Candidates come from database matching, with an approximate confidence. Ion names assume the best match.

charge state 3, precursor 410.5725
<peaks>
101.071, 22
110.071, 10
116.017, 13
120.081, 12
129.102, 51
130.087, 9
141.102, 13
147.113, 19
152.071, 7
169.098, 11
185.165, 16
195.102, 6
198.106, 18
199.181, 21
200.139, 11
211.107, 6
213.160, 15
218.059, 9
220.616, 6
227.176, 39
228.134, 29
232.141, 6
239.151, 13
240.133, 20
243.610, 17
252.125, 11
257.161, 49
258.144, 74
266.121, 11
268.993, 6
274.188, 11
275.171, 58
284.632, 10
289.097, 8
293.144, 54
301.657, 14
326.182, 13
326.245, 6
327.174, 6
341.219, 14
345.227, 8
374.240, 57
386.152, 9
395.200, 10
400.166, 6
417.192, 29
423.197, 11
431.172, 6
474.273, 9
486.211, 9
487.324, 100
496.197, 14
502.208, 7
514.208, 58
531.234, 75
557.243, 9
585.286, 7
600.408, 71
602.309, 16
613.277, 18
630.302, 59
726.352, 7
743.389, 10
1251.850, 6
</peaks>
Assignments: 147.113 -> y1, 275.171 -> y2, 374.240 -> y3, 487.324 -> y4, 600.408 -> y5, 200.139 -> b2, 257.161 -> b3, 417.192 -> b4, 531.234 -> b5, 266.121 -> b5 2+, 630.302 -> b6, 743.389 -> b7, 129.102 -> y1-H2O, 130.087 -> y1-NH3, 258.144 -> y2-NH3, 239.151 -> b3-H2O, 240.133 -> b3-NH3, 120.081 -> b3-H2O 2+, 400.166 -> b4-NH3, 514.208 -> b5-NH3, 613.277 -> b6-NH3, 602.309 -> a6, 185.165 -> internal VL-CO, 199.181 -> internal LL-CO, 213.160 -> internal VL, 218.059 -> internal GC[+57.0215], 227.176 -> internal LL, 228.134 -> internal VQ, 289.097 -> internal AGC[+57.0215], 326.245 -> internal VLL, 341.219 -> internal LVQ, 431.172 -> internal GC[+57.0215]NV, 101.071 -> Imm-Q
Sequence: KAGC[+57.0215]NVLLVQK
Estimated confidence: near certain, 99%
PTMs: carbamidomethylation on C4 | Formula: C53H96N16O15S | Precursor mass error: -0.4 ppm | Matched intensity: 75%

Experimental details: The proteins had been digested by trypsin. Acquisition: HCD on Q Exactive.